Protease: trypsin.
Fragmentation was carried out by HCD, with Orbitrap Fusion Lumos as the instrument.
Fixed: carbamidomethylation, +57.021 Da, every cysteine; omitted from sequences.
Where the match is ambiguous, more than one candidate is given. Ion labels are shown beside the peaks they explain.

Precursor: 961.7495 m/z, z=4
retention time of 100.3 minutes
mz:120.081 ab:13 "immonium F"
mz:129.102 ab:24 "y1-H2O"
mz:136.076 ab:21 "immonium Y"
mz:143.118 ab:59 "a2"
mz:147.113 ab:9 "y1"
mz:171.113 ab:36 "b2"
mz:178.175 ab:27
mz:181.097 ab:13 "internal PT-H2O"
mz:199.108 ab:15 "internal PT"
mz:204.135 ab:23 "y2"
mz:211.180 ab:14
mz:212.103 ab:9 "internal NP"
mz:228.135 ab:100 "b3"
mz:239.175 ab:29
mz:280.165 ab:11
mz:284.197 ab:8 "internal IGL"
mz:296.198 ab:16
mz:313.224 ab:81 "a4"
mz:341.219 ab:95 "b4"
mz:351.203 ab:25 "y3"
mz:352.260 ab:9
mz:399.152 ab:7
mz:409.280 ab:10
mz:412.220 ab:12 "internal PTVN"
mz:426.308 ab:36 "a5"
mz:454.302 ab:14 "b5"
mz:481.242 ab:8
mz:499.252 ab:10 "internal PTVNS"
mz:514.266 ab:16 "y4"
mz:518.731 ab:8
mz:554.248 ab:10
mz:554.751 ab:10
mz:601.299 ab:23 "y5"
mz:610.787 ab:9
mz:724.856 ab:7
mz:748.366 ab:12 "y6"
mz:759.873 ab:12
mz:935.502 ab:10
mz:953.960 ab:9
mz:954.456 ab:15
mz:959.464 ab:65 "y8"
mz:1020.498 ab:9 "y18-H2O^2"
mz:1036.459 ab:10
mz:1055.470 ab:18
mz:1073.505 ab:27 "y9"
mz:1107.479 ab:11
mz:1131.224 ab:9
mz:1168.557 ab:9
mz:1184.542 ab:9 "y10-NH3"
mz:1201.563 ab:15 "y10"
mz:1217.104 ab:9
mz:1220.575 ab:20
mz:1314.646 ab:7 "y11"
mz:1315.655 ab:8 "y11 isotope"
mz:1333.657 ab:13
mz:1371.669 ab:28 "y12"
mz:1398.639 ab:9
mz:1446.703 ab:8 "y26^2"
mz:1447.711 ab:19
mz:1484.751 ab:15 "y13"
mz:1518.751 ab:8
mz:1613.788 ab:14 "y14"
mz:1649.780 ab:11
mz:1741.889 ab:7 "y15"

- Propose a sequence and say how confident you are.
  GIGLIPTVNSPGHMDAILNAMKELGIQNPNFSYFGK (prob. 0.99)

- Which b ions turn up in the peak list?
  b2, b3, b4 and b5.

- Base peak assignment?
  That's b3 at m/z 228.135, in other words the first 3 residues (GIG), charge 1+.